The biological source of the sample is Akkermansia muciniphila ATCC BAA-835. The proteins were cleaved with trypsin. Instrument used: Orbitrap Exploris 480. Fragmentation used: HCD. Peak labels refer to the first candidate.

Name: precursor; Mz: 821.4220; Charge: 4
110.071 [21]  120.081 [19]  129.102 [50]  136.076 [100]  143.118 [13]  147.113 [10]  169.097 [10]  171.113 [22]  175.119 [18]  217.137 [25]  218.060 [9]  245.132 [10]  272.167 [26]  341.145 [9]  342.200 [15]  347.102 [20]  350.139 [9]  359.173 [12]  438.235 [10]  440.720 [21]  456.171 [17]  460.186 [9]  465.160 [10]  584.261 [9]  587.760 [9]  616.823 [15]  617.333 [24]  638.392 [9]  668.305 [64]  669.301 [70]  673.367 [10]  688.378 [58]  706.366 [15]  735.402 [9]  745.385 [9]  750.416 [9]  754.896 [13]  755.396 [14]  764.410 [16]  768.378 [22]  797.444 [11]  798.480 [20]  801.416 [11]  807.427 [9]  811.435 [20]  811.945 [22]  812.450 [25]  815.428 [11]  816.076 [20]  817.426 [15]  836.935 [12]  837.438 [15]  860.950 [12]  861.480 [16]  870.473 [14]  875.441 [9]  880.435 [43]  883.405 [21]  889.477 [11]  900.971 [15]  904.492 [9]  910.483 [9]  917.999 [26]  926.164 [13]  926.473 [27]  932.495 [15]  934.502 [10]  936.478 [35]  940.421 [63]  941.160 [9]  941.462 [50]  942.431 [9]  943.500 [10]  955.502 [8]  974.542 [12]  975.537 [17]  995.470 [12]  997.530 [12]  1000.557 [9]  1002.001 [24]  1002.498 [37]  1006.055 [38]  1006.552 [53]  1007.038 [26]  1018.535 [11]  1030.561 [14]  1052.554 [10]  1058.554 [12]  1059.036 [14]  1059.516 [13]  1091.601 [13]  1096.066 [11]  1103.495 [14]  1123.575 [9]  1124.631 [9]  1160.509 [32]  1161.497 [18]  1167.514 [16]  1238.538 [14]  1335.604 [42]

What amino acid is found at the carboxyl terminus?
It is arginine (R).

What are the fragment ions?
{"y1": 175.12, "y7": 880.44, "y7^2": 440.72, "y8": 995.47, "y10": 1167.51, "y10^2": 584.26, "y11": 1238.54, "y12": 1335.60, "y12^2": 668.31, "b5": 617.33, "b6": 688.38, "b8": 932.50, "b11^2": 616.82, "b12^2": 673.37, "b13^2": 754.90, "b14^2": 811.44, "b16^2": 918.00, "b17^2": 974.54, "internal-PAGD": 341.15, "internal-PAGDD": 456.17, "immonium F": 120.08, "immonium Y": 136.08, "b13^2 M+1": 755.40}

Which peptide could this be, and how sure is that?
AFRELAPFGKDIYLVNLPAGDDPDSFMKR
Assignment confidence: very high, 99%

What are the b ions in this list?
b5, b6, b8, b11, b12, b13, b14, b16 and b17.

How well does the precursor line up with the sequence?
Calculation gives m/z 821.4209, hence an error of +1.4 ppm.

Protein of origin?
DNA primase (dnaG, B2UM01), residues 323 to 351.

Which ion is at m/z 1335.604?
m/z 1335.604 is identified as y12, representing the last 12 residues (PAGDDPDSFMKR), charge 1+.